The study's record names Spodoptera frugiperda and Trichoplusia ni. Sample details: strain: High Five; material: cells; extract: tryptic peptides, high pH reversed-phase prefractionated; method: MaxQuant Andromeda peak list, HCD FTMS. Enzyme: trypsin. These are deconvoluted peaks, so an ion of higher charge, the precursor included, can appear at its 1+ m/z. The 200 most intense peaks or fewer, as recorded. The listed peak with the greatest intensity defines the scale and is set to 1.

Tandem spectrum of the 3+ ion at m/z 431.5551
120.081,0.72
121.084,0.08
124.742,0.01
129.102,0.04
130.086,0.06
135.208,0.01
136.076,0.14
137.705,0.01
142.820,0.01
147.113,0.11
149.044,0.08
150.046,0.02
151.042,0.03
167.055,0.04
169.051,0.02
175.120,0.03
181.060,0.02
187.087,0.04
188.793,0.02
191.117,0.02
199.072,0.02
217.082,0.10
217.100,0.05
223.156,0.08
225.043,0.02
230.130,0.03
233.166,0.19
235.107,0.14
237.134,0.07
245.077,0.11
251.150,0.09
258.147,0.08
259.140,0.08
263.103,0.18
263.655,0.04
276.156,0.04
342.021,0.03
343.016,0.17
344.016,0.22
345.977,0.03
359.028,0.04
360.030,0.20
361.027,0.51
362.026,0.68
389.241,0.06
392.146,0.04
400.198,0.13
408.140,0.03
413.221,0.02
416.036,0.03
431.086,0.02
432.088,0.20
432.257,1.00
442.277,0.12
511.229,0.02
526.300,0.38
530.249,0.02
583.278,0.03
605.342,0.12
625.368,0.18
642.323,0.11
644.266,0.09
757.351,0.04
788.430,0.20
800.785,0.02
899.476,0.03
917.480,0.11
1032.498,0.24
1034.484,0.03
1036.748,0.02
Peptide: IFDEYVHIEK, 99%
Theoretical neutral mass: 1291.6449 Da; Mass error: -1.1 ppm; Matched intensity: 36%; Bond coverage: 8 of 9; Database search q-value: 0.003; Neutral mass: 1291.643 Da; Order not shown by the fragments: I1-F2
What each peak is:
imm(F) 120.081
imm(F) iso1 121.084
y1-H2O 129.102
y1-NH3 130.086
imm(Y) 136.076
y1 147.113
a2 233.166
y2-H2O 258.147
y4++ 263.655
y2 276.156
y3 389.241
internal FDE 392.146
internal YVH 400.198
internal DEY 408.140
y4 526.300
y5 625.368
y6 788.430
y7-H2O 899.476
y7 917.480
y8 1032.498